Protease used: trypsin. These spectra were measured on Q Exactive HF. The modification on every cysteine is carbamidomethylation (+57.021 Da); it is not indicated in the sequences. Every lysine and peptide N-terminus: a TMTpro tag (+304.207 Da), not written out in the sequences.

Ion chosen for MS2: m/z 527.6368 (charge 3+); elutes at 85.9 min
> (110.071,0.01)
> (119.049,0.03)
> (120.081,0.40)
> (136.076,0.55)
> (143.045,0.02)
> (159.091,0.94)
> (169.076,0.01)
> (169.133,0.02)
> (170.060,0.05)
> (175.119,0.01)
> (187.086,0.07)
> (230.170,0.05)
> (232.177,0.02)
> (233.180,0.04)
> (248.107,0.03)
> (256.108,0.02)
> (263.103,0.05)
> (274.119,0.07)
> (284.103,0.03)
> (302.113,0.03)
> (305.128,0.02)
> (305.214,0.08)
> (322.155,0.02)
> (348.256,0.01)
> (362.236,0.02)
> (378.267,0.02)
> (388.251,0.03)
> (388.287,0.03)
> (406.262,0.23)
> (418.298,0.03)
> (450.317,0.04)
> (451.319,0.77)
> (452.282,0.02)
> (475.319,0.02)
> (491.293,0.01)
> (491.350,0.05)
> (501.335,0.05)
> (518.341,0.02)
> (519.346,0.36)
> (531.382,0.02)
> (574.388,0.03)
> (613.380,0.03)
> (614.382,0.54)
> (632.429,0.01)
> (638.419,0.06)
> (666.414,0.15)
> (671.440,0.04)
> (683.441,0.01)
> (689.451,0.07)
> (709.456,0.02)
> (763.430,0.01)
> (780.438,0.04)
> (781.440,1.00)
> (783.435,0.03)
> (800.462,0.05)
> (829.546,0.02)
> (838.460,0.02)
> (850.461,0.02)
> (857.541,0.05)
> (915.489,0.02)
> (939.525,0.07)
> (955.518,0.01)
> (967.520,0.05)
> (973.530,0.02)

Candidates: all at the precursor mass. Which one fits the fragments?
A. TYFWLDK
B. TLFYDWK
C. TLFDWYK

Answer: C
Count of matched b and y ions: 2 for A, 5 for B and 9 for C.

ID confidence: 99%
Matched peaks:
120.081: imm(F)
136.076: imm(Y)
159.091: imm(W)
263.103: int. FD
274.119: int. DW-CO
302.113: int. DW
305.214: intact tag
378.267: a1
406.262: b1
451.319: y1
491.350: a2
501.335: b2-H2O
519.346: b2
614.382: y2
638.419: a3
666.414: b3
763.430: b4-H2O
781.440: b4
783.435: y3-NH3
800.462: y3
915.489: y4
939.525: a5
967.520: b5